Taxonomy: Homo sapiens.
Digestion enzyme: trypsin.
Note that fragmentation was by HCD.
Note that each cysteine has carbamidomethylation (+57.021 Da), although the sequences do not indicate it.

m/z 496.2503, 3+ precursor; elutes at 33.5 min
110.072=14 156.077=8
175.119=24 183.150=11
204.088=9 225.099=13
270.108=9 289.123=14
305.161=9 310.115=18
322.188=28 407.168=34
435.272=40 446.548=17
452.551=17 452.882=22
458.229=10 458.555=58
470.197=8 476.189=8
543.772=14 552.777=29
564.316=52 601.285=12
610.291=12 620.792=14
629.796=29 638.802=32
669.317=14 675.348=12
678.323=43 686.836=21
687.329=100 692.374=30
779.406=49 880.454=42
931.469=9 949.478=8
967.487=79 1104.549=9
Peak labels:
m/z 175.119: y1
m/z 322.188: y2
m/z 435.272: y3
m/z 564.316: y4
m/z 692.374: y5
m/z 779.406: y6
m/z 880.454: y7
m/z 967.487: y8
m/z 1104.549: y9
m/z 552.777: y9²⁺
m/z 610.291: y10²⁺
m/z 638.802: y11²⁺
m/z 687.329: y12²⁺
m/z 458.555: y12³⁺
m/z 305.161: y2-NH3
m/z 675.348: y5-NH3
m/z 949.478: y8-H2O
m/z 543.772: y9-H2O²⁺
m/z 601.285: y10-H2O²⁺
m/z 629.796: y11-H2O²⁺
m/z 678.323: y12-H2O²⁺
m/z 183.150: a2
m/z 225.099: internal-HS
m/z 270.108: internal-PGN(deam)
m/z 310.115: internal-GN(deam)H
m/z 407.168: internal-PGN(deam)H
m/z 458.229: internal-SQEI
m/z 110.072: immonium H
Matches:
- LPGN(deam)HSTSQEIFR 0.99
Modifications: deamidation on N4
Elemental formula: C64H99N19O22
Share of listed intensity explained: 84%
Backbone bonds with an ion: 12 of 12
Protein match: Zinc finger protein 232 (ZNF232, Q9UNY5)
Organism: Homo sapiens